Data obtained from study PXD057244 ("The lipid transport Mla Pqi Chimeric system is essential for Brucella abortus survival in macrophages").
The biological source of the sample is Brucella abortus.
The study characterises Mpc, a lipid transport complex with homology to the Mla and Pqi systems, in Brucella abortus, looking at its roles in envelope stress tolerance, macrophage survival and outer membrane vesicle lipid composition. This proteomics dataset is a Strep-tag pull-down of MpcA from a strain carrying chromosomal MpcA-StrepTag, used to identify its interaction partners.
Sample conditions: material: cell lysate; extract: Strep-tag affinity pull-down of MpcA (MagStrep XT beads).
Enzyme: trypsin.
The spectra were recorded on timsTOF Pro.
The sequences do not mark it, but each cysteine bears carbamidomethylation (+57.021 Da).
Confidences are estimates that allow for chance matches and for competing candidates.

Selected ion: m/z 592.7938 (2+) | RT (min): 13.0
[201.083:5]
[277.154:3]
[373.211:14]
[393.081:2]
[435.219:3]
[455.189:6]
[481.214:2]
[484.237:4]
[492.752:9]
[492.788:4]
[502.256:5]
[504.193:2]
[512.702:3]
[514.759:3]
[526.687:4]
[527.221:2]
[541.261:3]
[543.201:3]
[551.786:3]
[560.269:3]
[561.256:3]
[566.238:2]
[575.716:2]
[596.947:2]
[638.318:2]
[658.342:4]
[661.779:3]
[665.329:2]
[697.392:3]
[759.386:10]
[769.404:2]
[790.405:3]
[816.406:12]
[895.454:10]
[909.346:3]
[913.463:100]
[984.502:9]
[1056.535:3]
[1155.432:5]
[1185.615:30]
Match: EAAPGTGVEPEK - very high
Chemical formula: C50H81N13O20
Precursor error: +0.8 ppm
Explained intensity: 64%
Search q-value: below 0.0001
Source protein: Malate synthase G (glcB, Q57BM8)
Location: 28-39
Protein's organism: Brucella abortus
Order not shown by the fragments: E1-A2, G7-V8, P10-K12
Ions assigned:
373.211 → y3
502.256 → y4
658.342 → y6
759.386 → y7
816.406 → y8
913.463 → y9
984.502 → y10
492.752 → y10++
201.083 → b2
484.237 → y4-H2O
895.454 → y9-H2O
665.329 → b8-H2O
541.261 → int. PGTGVE